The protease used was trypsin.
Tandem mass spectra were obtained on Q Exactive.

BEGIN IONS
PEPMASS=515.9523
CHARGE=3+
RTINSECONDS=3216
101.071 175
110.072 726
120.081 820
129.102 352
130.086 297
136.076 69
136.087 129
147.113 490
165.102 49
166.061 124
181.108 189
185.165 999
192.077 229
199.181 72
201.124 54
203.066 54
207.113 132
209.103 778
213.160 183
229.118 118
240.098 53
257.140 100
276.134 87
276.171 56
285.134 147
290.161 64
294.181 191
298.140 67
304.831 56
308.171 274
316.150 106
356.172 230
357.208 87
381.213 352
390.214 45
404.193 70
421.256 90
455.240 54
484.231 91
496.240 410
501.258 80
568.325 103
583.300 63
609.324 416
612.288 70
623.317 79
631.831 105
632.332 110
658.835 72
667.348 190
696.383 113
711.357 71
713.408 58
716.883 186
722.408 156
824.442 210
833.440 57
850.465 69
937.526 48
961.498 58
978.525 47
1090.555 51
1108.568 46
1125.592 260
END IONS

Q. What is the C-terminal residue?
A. Lysine, i.e. K.

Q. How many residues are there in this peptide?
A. Residues: 13.

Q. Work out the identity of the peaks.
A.
- y1, 147.113
- y2, 294.181
- y3, 381.213
- y4, 496.240
- y5, 609.324
- y6, 722.408
- y7, 850.465
- y8, 978.525
- y9, 1125.592
- y10(2+), 631.831
- y11(2+), 667.348
- y12(2+), 716.883
- b2, 213.160
- b4, 421.256
- b5, 568.325
- b6, 696.383
- b7, 824.442
- b8, 937.526
- y1-H2O, 129.102
- y1-NH3, 130.086
- y2-H2O, 276.171
- y7-NH3, 833.440
- y8-NH3, 961.498
- y9-NH3, 1108.568
- y10-NH3(2+), 623.317
- y11-NH3(2+), 658.835
- a2, 185.165
- internal AH-CO, 181.108
- internal LD-CO, 201.124
- internal DS, 203.066
- internal AH, 209.103
- internal LD, 229.118
- internal HF-CO, 257.140
- internal FQ, 276.134
- internal HF, 285.134
- internal LDS-H2O, 298.140
- internal VAH, 308.171
- internal LDS, 316.150
- internal AHF, 356.172
- internal FQQ, 404.193
- internal VAHF, 455.240
- internal AHFQ, 484.231
- imm. Q, 101.071
- imm. H, 110.072
- imm. F, 120.081
- y10(2+) isotope, 632.332

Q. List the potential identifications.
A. LVAHFQQLLDSFK - 99%

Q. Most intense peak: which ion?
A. The peak at m/z 185.165 belongs to a2, i.e. the first 2 residues (LV), charge 1+, minus CO.

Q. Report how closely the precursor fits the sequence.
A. Theoretical m/z 515.9523; mass error 0.0 ppm.

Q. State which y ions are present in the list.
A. y1, y2, y3, y4, y5, y6, y7, y8, y9, y10, y11 and y12.